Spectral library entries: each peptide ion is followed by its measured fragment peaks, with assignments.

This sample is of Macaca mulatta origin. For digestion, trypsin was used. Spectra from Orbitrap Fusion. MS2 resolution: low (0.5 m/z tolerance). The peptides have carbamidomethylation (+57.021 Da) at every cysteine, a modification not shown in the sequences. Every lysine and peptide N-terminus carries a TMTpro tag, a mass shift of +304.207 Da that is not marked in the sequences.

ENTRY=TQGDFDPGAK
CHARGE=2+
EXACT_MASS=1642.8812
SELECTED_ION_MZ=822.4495
Product m/z, Relative (%), label
406.2, 1, b1
451.3, 4, y1
522.4, 2, 
534.3, 2, b2
591.4, 1, 
658.4, 1, y4-H2O
675.4, 5, 
675.9, 1, 
676.4, 100, y4
677.4, 16, y4 13C
706.3, 13, b4
706.7, 1, 
707.3, 2, 
791.5, 3, y5
813.4, 4, prec-H2O²⁺
813.9, 4, 
853.4, 3, b5
938.5, 8, y6
939.5, 2, y6 13C
950.3, 2, 
967.4, 4, 
968.4, 83, b6
969.5, 20, b6 13C
970.4, 2, 
1110.5, 2, 
1193.5, 5, b9
1194.6, 1, b9 13C
1221.6, 2, 
1238.6, 2, 
1414.6, 1, 
1482.6, 3, 
1483.7, 5, 
1484.7, 2, 
1485.7, 1, 
1486.7, 2, 
1487.7, 3, 
1488.7, 6, 
1489.7, 5, 
How sure: high, 99%

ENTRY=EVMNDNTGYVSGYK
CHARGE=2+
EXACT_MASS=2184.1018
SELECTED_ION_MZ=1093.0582
Product m/z, Relative (%), label
434.3, 20, b1 or y1-NH3
451.3, 31, y1
505.2, 8, a2
533.3, 27, b2
614.3, 14, y2
664.3, 21, b3
671.3, 42, y3
672.3, 11, y3 13C
758.4, 96, y4
759.3, 36, y4 13C
763.2, 8, 
778.3, 12, b4
857.4, 39, y5
858.4, 14, y5 13C
893.4, 100, b5
894.4, 49, b5 13C
941.4, 8, 
1007.5, 13, b6
1020.5, 11, y6
1021.5, 8, y6 13C
1042.4, 11, 
1075.5, 12, 
1076.0, 17, 
1076.5, 10, 
1077.5, 23, y7
1078.5, 16, y7 13C
1084.0, 9, prec-H2O²⁺
1084.5, 24, 
1085.0, 17, 
1108.4, 19, b7
1109.5, 9, b7 13C
1144.0, 17, 
1144.5, 21, 
1145.1, 9, 
1165.4, 11, b8
1178.6, 17, y8
1179.5, 14, y8 13C
1185.6, 9, 
1292.6, 78, y9
1293.6, 66, y9 13C
1294.7, 14, 
1328.6, 39, b9
1329.6, 32, b9 13C
1407.6, 11, y10
1408.7, 10, y10 13C
1427.6, 66, b10
1428.6, 48, b10 13C
1429.6, 12, 
1496.6, 9, b11-H2O
1514.7, 33, b11
1515.6, 23, b11 13C
1521.7, 20, y11
1522.7, 19, y11 13C
1571.7, 10, b12
1652.8, 27, y12
1653.7, 26, y12 13C
1681.8, 11, 
1734.7, 29, b13
1735.8, 25, b13 13C
1736.8, 9, 
1751.6, 13, 
1752.8, 25, 
1953.9, 12, 
1956.0, 9, 
How sure: high, 99%

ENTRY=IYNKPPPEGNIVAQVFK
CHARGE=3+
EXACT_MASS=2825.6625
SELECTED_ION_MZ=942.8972
Product m/z, Relative (%), label
451.3, 21, y1
564.3, 43, 
598.4, 93, y2
599.4, 23, y2 13C
697.5, 35, y3
774.4, 21, b8²⁺
825.5, 27, y4
850.5, 52, y13²⁺
851.0, 38, 
860.0, 30, b10²⁺
860.5, 29, 
896.5, 53, y5
897.5, 24, y5 13C
908.6, 32, 
909.0, 65, 
916.5, 53, b11²⁺
917.0, 49, 
917.4, 18, 
918.8, 19, 
921.0, 27, 
959.6, 18, 
966.0, 40, b12²⁺
966.5, 35, 
966.8, 30, 
972.7, 20, 
975.8, 40, 
982.1, 23, 
995.6, 42, y6
996.5, 26, y6 13C
998.8, 17, 
1001.5, 53, b13²⁺
1002.0, 36, 
1002.5, 20, 
1003.7, 32, 
1004.8, 20, 
1005.5, 44, 
1010.3, 19, 
1018.0, 19, 
1018.9, 19, 
1026.0, 22, 
1032.1, 17, 
1037.7, 31, 
1049.8, 24, 
1051.4, 20, 
1063.1, 19, 
1065.5, 69, b14²⁺
1066.0, 40, 
1066.5, 29, 
1091.0, 19, 
1115.1, 64, 
1115.6, 66, b15²⁺
1116.1, 28, 
1127.7, 100, b4
1128.7, 39, b4 13C
1189.2, 18, 
1205.7, 22, y16²⁺ or y8-NH3
1333.7, 35, 
1334.2, 25, 
1334.7, 26, 
1335.2, 22, 
1335.8, 29, 
1336.2, 21, 
1336.7, 21, 
1699.9, 24, y13
How sure: high, 99%

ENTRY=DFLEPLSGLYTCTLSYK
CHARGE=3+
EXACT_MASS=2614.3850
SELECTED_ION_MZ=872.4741
Product m/z, Relative (%), label
451.3, 78, y1
452.2, 16, y1 13C
614.4, 61, y2
615.4, 14, y2 13C
638.8, 11, b9²⁺
701.3, 56, y3
702.4, 18, y3 13C
720.4, 10, b10²⁺
720.8, 7, 
770.8, 15, b11²⁺
771.4, 10, 
803.2, 7, 
809.4, 48, b4
810.4, 22, b4 13C
814.4, 11, y4
828.1, 8, 
830.1, 10, 
836.0, 8, 
836.4, 18, 
837.0, 9, 
837.5, 6, 
842.3, 6, 
855.9, 9, y12²⁺
856.8, 9, 
858.2, 8, 
860.9, 7, 
892.3, 8, 
893.6, 7, 
901.5, 14, b13²⁺
903.2, 9, 
903.8, 7, y13²⁺
915.4, 8, y5
940.8, 7, 
947.8, 9, 
948.6, 12, 
948.9, 62, b14-H2O²⁺
949.5, 100, 
950.0, 30, 
950.4, 14, 
955.1, 17, 
957.9, 18, 
958.5, 31, b14²⁺
959.0, 17, 
981.3, 16, 
983.3, 8, 
992.4, 15, b15-H2O²⁺
993.0, 27, 
1001.5, 26, 
1002.0, 32, b15²⁺
1002.5, 19, 
1004.8, 9, 
1019.6, 8, b6
1071.4, 8, 
1073.9, 33, b16-H2O²⁺
1074.4, 31, 
1074.9, 36, 
1075.5, 11, 
1106.6, 7, b7
1175.6, 7, 
1176.6, 7, y7
1276.6, 15, b9
1277.6, 7, b9 13C
1439.7, 6, b10
1440.8, 8, 
How sure: high, 99%

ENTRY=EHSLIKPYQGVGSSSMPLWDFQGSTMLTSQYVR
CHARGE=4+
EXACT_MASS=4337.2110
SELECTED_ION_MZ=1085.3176
Product m/z, Relative (%), label
565.3, 9, y4
652.3, 18, y5
658.9, 25, b6²⁺
659.3, 11, 
721.6, 9, 
753.4, 37, y6
754.4, 9, y6 13C
840.7, 18, 
841.4, 13, 
866.4, 28, y7
867.4, 9, y7 13C
902.8, 15, 
941.0, 16, 
941.5, 19, 
942.0, 10, 
990.2, 12, 
990.8, 9, 
997.5, 15, y8
998.5, 15, 
1002.9, 12, 
1014.9, 11, y17²⁺
1015.6, 13, 
1033.1, 100, b22³⁺
1051.8, 12, 
1052.1, 16, 
1053.1, 9, 
1069.6, 27, 
1098.5, 11, y9
1108.4, 14, 
1108.8, 10, 
1109.2, 11, 
1115.1, 14, 
1134.5, 12, 
1152.6, 16, 
1153.3, 9, 
1155.6, 32, b16²⁺
1156.2, 49, 
1158.2, 14, 
1158.6, 23, y20-H2O²⁺ or b26³⁺
1159.1, 13, 
1185.5, 11, y10
1189.2, 15, 
1196.0, 35, b27³⁺
1196.3, 31, 
1196.6, 34, 
1197.1, 9, 
1224.5, 14, 
1229.5, 20, 
1230.0, 22, 
1230.9, 17, 
1242.6, 29, y11
1243.6, 16, y11 13C
1246.9, 11, 
1252.8, 13, 
1260.8, 12, b18²⁺
1301.8, 26, 
1355.6, 10, 
1356.0, 10, 
1370.6, 10, y12
1388.6, 17, 
1389.0, 14, 
1389.4, 10, 
1411.2, 10, b20²⁺
1632.7, 10, y14
How sure: high, 99%